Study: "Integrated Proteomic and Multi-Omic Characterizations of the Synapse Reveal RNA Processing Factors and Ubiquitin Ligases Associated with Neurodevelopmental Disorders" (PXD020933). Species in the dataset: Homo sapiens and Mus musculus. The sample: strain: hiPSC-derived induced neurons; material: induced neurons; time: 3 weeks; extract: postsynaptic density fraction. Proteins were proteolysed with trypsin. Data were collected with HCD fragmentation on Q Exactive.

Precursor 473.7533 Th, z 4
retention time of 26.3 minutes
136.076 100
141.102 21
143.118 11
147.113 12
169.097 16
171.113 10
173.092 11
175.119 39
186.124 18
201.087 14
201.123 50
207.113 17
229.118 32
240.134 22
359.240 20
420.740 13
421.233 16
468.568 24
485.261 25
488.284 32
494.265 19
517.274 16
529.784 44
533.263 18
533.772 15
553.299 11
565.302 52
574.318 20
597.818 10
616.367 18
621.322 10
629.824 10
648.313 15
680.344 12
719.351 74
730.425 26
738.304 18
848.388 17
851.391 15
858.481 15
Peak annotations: Imm-Y = 136.076 | EA-CO internal = 173.092 | y1 = 175.119 | EA internal = 201.087 | a2 = 207.113 | y3 = 359.240 | y7-H2O++ = 420.740 | y7-NH3++ = 421.233 | y8-H2O++ = 485.261 | y4 = 488.284 | y8++ = 494.265 | y9++ = 529.784 | y14+++ = 553.299 | y10++ = 565.302 | y11++ = 629.824 | y12++ = 680.344 | y6 = 730.425 | y7 = 858.481
Match: YAK(cam)LTEAAEQNKEAIR, probability 0.45; (cam)-YAKLTEAAEQNKEAIR, probability 0.30; anything else, probability 0.25
Localization is not certain.